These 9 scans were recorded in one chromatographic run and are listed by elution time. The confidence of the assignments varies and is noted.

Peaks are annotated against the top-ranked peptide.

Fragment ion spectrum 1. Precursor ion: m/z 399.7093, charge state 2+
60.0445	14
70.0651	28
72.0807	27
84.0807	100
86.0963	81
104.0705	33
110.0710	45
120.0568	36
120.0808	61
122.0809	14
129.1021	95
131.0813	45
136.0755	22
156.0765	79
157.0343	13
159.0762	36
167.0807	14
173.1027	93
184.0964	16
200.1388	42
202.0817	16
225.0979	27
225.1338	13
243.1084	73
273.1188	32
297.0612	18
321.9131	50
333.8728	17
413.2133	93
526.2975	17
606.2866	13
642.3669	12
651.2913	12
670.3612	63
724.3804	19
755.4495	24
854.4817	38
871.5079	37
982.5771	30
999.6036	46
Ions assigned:
413.2133: y4
86.0963: Imm-L/I
156.0765: y1
243.1084: y2
131.0813: a2
110.0710: Imm-H
159.0762: b2
273.1188: b3
225.0979: y2-18
526.2975: y5
60.0445: Imm-S
Matches:
* ASNIGISH (good)
PTMs: none | Mass error: +1.1 ppm | Bond coverage: 5 of 7 | Source protein: Histone acetyltransferase KAT6B (KAT6B, Q8WYB5) | Neutral mass: 797.404 Da

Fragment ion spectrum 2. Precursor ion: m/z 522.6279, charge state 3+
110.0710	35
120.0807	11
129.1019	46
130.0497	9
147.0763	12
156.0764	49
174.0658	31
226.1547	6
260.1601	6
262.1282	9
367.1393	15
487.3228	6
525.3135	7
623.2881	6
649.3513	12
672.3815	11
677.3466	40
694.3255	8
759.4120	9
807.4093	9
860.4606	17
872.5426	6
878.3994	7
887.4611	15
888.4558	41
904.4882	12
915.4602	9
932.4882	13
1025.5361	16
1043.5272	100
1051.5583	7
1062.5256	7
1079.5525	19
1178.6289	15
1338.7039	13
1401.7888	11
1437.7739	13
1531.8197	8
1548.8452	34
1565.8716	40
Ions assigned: no ion series assigned
Matches: not identified
Neutral mass: 1564.862 Da

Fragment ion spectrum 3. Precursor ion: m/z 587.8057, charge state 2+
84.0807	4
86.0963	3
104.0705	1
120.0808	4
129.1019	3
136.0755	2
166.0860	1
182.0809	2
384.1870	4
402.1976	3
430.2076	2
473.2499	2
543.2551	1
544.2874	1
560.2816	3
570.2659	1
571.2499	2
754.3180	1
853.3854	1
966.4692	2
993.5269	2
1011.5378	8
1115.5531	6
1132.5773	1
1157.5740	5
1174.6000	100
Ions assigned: no ion series assigned
Matches: unidentified
Neutral mass: 1173.597 Da

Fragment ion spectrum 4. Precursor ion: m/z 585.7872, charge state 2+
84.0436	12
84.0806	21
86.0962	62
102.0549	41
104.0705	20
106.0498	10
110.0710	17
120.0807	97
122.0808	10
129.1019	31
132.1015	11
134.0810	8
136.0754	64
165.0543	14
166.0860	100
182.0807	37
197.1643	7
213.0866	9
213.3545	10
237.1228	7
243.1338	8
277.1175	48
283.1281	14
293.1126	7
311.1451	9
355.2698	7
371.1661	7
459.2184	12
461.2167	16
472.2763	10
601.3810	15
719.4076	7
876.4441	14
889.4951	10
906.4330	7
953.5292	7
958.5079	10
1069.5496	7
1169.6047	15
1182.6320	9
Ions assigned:
166.0860: y1
120.0807: Imm-F
136.0754: Imm-Y
86.0962: Imm-L/I
277.1175: y2-18
102.0549: Imm-E
84.0806: Imm-K-17
876.4441: b7
84.0436: Imm-E-18
355.2698: b3
293.1126: internal YE
Matches:
* KIINDYEEF (tentative)
* KIIDYNEEF (speculative)
Another sequence also explains some of the peaks.
Neutral mass: 1169.560 Da

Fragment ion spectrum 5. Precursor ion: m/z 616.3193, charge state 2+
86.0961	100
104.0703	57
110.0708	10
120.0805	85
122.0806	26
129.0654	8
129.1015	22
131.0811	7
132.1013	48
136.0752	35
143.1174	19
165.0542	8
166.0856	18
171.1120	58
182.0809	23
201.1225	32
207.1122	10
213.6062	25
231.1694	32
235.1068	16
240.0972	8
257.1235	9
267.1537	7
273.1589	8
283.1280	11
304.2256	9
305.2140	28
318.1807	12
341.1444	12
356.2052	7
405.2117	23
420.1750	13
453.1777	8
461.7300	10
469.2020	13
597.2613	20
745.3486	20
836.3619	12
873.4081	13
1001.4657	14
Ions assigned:
86.0961: Imm-L/I
120.0805: Imm-F
171.1120: b2
132.1013: y1
231.1694: y2
405.2117: b4
597.2613: internal PDQQQ
745.3486: b7
143.1174: a2
235.1068: internal FS
1001.4657: b9
873.4081: b8
469.2020: internal PDQQ
341.1444: internal PDQ
318.1807: b3
207.1122: internal FS-28
257.1235: internal QQ
Matches:
* VAFSPDQQQVL (firm)
PTMs: none | Mass error: -0.3 ppm | Bond coverage: 7 of 10 | Source protein: WD repeat-containing protein 90 (WDR90, Q96KV7) | Neutral mass: 1230.624 Da

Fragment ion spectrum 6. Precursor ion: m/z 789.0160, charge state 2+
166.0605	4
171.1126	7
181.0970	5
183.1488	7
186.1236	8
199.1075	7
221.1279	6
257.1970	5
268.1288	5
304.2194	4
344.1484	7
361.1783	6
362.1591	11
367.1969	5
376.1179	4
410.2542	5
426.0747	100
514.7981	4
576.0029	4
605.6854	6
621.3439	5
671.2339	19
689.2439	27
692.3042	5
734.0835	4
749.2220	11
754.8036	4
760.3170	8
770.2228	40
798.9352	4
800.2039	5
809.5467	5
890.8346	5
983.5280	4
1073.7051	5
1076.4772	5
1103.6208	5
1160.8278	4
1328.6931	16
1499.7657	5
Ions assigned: no ion series assigned
Matches: unassigned
Neutral mass: 1576.017 Da

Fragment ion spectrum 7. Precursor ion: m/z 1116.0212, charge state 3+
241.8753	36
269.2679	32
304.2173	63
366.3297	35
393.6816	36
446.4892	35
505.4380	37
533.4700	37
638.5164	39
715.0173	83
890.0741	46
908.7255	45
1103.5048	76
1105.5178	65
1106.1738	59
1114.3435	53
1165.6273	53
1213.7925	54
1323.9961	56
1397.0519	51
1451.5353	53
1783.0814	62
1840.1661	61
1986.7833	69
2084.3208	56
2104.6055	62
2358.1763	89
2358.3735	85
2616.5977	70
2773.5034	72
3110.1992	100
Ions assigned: no ion series assigned
Matches: unassigned
Neutral mass: 3345.042 Da

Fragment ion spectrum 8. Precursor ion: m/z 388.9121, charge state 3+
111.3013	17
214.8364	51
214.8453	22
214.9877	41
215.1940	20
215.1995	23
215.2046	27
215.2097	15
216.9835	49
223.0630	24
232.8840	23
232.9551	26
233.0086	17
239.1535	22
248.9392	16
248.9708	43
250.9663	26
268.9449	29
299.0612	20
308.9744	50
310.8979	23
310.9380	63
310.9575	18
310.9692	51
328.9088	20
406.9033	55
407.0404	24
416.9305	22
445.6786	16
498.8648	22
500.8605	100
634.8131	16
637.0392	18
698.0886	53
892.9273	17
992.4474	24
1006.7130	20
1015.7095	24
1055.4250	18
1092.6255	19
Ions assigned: no ion series assigned
Matches: unidentified
Neutral mass: 1163.714 Da

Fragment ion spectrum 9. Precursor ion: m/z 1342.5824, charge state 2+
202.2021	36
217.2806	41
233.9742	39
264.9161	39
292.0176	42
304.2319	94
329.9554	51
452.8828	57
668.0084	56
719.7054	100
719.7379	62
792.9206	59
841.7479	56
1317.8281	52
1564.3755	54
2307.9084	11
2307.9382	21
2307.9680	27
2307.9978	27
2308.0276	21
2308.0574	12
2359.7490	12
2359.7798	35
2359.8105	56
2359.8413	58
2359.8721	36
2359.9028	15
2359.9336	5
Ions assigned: no ion series assigned
Matches: no peptide assigned
Neutral mass: 2683.150 Da

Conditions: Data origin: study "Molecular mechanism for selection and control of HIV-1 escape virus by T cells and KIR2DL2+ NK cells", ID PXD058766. The study covers Homo sapiens and Human immunodeficiency virus 1. There was no protease digestion in this experiment. Mass spectrometer used: Q Exactive HF.